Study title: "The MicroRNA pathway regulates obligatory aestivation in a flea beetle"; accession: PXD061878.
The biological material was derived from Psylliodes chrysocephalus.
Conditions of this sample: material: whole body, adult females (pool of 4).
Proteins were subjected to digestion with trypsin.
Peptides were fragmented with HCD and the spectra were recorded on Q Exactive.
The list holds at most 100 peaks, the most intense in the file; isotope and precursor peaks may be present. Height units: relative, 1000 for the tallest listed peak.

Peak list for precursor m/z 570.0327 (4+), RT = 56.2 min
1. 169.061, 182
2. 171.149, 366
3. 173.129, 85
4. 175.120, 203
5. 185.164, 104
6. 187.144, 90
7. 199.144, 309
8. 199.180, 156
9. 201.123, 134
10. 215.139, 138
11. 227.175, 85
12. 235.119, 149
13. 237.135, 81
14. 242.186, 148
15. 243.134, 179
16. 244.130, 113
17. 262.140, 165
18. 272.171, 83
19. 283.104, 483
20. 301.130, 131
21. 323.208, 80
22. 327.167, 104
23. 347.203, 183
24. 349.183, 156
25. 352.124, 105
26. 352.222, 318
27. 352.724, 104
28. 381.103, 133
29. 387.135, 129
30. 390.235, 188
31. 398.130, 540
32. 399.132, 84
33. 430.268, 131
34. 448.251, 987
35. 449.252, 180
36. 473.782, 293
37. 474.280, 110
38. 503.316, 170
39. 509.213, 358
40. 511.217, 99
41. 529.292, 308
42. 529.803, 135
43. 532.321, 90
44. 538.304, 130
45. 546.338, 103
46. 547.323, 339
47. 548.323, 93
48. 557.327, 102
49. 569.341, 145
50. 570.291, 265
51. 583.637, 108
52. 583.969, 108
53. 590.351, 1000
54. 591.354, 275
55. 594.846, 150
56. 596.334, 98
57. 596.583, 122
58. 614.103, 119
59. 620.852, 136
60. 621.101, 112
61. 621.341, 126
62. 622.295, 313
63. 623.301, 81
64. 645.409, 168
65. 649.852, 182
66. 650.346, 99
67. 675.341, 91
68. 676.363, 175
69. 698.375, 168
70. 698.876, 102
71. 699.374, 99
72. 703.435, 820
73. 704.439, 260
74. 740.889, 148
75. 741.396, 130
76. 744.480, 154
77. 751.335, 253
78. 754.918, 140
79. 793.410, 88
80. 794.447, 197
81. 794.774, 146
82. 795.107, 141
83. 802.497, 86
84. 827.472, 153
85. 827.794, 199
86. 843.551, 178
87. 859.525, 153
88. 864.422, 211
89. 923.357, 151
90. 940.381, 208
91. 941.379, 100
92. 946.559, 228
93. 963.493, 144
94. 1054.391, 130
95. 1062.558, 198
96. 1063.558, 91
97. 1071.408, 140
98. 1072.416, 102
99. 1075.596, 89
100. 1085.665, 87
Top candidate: EGNDLYHEMIESGVISLKDK
Confidence in the match: 99%
Modified residues: none
Elemental formula: C98H157N25O35S
Theoretical neutral mass: 2276.0995 Da
Error: +1.0 ppm
Matched intensity: 40%
Bonds covered: 12 of 19
From protein: ATP synthase subunit beta (PSYICH_LOCUS10510, A0A9P0GE64)
Position in protein: 232-251
Organism: Psylliodes chrysocephalus
Observed mass: 2276.102 Da
Annotation: 262.140 y2+, 390.235 y3+, 503.316 y4+, 590.351 y5+, 703.435 y6+, 352.222 y6++, 802.497 y7+, 859.525 y8+, 430.268 y8++, 946.559 y9+, 473.782 y9++, 1075.596 y10+, 538.304 y10++, 594.846 y11++, 793.410 y14++, 583.637 y15+++, 244.130 y2-H2O+, 529.292 y10-H2O++, 169.061 b2-H2O+, 283.104 b3-H2O+, 398.130 b4-H2O+, 511.217 b5-H2O+, 940.381 b8-H2O+, 1071.408 b9-H2O+, 352.724 y6++ 13C, 399.132 b4-H2O+ 13C, 474.280 y9++ 13C, 583.969 y15+++ 13C, 591.354 y5+ 13C, 704.439 y6+ 13C, 941.379 b8-H2O+ 13C, 1072.416 b9-H2O+ 13C